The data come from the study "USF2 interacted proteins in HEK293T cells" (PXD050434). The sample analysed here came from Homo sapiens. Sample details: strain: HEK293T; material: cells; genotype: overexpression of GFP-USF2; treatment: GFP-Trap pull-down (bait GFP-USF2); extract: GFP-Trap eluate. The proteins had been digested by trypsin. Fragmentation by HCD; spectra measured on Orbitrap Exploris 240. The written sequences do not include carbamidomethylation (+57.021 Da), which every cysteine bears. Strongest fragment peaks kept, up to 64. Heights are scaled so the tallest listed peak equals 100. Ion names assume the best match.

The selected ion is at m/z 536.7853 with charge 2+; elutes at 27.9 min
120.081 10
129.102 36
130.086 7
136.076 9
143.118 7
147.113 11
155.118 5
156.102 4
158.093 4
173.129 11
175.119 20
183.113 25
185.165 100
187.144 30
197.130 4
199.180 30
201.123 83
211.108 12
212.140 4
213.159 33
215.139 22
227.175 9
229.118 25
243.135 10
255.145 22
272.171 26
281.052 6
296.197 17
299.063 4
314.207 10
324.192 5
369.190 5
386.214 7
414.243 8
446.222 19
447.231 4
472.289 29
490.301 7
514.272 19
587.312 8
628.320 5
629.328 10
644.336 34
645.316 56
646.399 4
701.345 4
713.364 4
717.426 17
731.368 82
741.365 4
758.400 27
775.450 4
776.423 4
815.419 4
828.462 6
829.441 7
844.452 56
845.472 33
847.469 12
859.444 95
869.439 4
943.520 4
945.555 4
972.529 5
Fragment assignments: 158.093 = y1-17, 175.119 = y1, 201.123 = a2, 211.108 = b2-18, 229.118 = b2, 255.145 = y2-17, 272.171 = y2, 314.207 = a3, 324.192 = b3-18, 472.289 = y4, 587.312 = y5, 644.336 = y6, 713.364 = y7-18, 731.368 = y7, 844.452 = y8, 943.520 = y9
Interpretation: EVLSGDSLPR (0.99)
Monoisotopic mass: 1071.5560 Da
Precursor error: +0.0 ppm
Bond coverage: 8 of 9
Source protein: Plectin (PLEC, Q15149)
Species: Homo sapiens
Order not shown by the fragments: S7-L8